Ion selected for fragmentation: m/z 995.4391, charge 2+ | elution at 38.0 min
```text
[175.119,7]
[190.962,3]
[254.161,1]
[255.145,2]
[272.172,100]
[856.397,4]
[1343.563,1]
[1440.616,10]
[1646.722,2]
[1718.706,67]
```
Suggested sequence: YDAYGGGPGYGERPYDPR
Est. probability: 90%
Molecular formula: C89H120N24O29
Mass error: -0.8 ppm
Source protein: BY PROTMAP: gi|472582411|gb|EMS20097.1| transformer-SR ribonucleoprotein [Rhodosporidium toruloides NP11] gi|647402461|emb|CDR48717.1| RHTO0S19e03136g1_1 [Rhodosporidium toruloides] (FGENESH: predicted gene_13.265, A0A0K3CLN8)
Position in protein: 157-174
Precursor neutral mass: 1988.864 Da
Stretches of unproven order: Y1-D2, A3-R13, Y15-D16
Peaks accounted for: 272.172 (y2), 1718.706 (b16), 1440.616 (b14), 175.119 (y1), 856.397 (y16^2+), 255.145 (y2-NH3), 1343.563 (b13), 254.161 (y2-H2O)

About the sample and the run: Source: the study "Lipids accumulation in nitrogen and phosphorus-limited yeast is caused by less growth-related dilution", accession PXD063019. The study covers Yarrowia lipolytica and Rhodotorula toruloides. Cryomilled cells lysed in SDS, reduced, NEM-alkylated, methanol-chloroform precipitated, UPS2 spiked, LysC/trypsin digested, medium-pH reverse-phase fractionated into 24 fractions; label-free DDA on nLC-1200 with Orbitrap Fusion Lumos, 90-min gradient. Sample details: strain: IFO0880; material: cells; method: label-free data-dependent acquisition, Orbitrap Fusion Lumos. Digestion enzyme: trypsin. The fragmentation method was HCD.